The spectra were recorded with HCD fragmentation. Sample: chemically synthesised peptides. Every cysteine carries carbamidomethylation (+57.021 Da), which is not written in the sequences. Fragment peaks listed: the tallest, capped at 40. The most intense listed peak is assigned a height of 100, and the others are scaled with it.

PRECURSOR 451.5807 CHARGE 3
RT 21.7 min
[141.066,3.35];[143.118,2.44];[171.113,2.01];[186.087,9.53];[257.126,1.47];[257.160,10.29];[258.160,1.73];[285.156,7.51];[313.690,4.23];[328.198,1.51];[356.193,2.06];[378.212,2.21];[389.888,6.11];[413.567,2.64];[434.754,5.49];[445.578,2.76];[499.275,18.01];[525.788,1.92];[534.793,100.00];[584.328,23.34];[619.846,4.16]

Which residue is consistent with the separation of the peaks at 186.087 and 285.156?
Observed difference: 99.069. Matching residue: valine (V). Residue mass: 99.068.

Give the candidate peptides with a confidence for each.
GGAVAELEPRPTR, probability 99%

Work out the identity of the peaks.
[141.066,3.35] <?>;[143.118,2.44] <AV-CO internal>;[171.113,2.01] <AV internal>;[186.087,9.53] <b3>;[257.126,1.47] <?>;[257.160,10.29] <a4>;[258.160,1.73] <?>;[285.156,7.51] <b4>;[313.690,4.23] <y5++>;[328.198,1.51] <a5>;[356.193,2.06] <b5>;[378.212,2.21] <y6++>;[389.888,6.11] <y10+++>;[413.567,2.64] <y11+++>;[434.754,5.49] <y7++>;[445.578,2.76] <precursor-H2O+++>;[499.275,18.01] <y8++>;[525.788,1.92] <y9-H2O++>;[534.793,100.00] <y9++>;[584.328,23.34] <y10++>;[619.846,4.16] <y11++>